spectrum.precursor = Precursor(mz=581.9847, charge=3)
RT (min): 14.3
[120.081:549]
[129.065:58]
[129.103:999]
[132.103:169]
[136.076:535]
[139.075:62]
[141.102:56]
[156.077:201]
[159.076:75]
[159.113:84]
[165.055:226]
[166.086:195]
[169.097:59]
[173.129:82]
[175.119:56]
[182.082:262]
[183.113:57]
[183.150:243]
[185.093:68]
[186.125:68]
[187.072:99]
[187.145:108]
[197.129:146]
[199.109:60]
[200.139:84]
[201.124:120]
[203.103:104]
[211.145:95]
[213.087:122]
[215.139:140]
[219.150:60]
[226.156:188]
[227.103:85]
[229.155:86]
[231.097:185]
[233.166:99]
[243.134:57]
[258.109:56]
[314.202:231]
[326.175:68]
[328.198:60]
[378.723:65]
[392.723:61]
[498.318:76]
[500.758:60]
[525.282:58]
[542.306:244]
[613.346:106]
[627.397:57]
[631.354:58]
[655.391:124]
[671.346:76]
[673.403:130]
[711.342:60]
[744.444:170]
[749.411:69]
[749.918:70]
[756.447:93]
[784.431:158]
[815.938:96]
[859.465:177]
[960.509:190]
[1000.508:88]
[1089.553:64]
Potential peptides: {"KRAGELETDAARAKDL": "near certain"}
Mods: none
Calculated mass: 1742.9275 Da
Error: +2.7 ppm
Matched intensity: 23%
Termini: one end was not made by the enzyme
Peak labels:
y1: 132.103
int(AGE): 258.109
b6^2: 328.198
b7^2: 392.723
b9^2: 500.758
b5-NH3: 525.282
b5: 542.306
a6: 627.397
b6: 655.391
y6: 673.403
y7: 744.444
b14^2: 749.411
b14^2 iso1: 749.918
b7: 784.431
y8: 859.465
y9: 960.509
b9: 1000.508
y10: 1089.553

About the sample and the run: The sample comes from Nitrospira moscoviensis. The sample: strain: M-1; genome: NZ_CP011801.1; material: cells; medium: NOB mineral salts medium with nitrite; setting: membrane bioreactor, steady state; extract: membrane protein fraction (DDM solubilised). The proteins underwent chymotrypsin digestion. Mass spectrometer used: Q Exactive.